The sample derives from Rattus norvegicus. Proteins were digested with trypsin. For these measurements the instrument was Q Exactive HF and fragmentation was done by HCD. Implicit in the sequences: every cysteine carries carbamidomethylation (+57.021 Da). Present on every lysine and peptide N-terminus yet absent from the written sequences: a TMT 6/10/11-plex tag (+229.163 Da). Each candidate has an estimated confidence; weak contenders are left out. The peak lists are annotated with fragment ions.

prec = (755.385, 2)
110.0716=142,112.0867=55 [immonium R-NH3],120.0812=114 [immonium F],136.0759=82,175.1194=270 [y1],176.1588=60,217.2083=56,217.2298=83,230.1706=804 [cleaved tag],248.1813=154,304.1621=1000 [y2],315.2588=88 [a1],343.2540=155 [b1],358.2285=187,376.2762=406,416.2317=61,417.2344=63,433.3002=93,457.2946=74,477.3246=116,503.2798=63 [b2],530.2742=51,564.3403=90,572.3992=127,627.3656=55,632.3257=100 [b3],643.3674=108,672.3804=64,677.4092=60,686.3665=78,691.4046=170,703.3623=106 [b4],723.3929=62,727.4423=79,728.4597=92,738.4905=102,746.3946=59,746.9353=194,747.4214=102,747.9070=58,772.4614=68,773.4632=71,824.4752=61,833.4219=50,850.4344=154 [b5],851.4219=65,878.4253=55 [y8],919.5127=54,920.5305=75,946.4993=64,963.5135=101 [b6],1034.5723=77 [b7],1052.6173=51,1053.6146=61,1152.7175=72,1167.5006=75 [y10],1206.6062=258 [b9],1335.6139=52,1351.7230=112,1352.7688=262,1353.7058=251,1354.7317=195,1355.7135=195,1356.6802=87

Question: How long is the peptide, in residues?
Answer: Residue count: 11.

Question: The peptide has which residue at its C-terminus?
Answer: Arginine, symbol R.

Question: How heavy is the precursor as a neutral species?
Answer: Multiplying (m/z − 1.00728) by 2 gives a neutral mass of 1508.755 Da.

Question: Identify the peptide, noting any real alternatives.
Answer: LCEAFLAGDER
P(correct): 0.99

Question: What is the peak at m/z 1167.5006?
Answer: The peak at m/z 1167.5006 is y10: the last 10 residues (CEAFLAGDER), charge 1+.

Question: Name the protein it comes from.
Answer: Cytosolic endo-beta-N-acetylglucosaminidase (Engase, A6HL61), residues 191 to 201.

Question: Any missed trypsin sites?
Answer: It has none.

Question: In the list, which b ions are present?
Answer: b1, b2, b3, b4, b5, b6, b7 and b9.